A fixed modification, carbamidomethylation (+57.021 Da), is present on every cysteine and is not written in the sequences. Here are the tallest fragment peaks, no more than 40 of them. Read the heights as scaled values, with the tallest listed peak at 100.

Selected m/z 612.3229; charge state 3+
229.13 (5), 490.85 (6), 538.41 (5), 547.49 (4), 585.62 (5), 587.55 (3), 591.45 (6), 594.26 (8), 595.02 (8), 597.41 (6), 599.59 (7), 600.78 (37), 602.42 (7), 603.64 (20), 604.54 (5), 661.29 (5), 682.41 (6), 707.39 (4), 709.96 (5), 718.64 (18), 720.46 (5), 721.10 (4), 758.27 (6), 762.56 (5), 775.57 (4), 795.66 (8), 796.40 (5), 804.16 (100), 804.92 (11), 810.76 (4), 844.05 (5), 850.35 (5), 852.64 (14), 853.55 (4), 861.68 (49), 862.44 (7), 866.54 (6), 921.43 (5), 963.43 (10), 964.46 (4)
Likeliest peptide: LDGNNDLITFSQKLEK 99%
PTMs: none
Calculated monoisotopic mass: 1833.9472 Da
Share of listed intensity explained: 55%
Protein's organism: Magallana gigas
Observed mass: 1833.947 Da
Annotated peaks: {"b2": 229.13, "y8++": 490.85, "y9++": 547.49, "y10++": 603.64, "y11++": 661.29, "y12++": 718.64, "y13++": 775.57, "y14++": 804.16, "y15-H2O++": 852.64, "y15++": 861.68, "y8-NH3": 963.43, "y8-NH3 isotope": 964.46}

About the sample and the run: Sample origin: Magallana gigas. Sample details: material: gill mitochondria; extract: phosphoprotein-enriched mitochondrial proteins. Proteins were digested with trypsin. The fragment scans are low resolution (about ±0.5 m/z).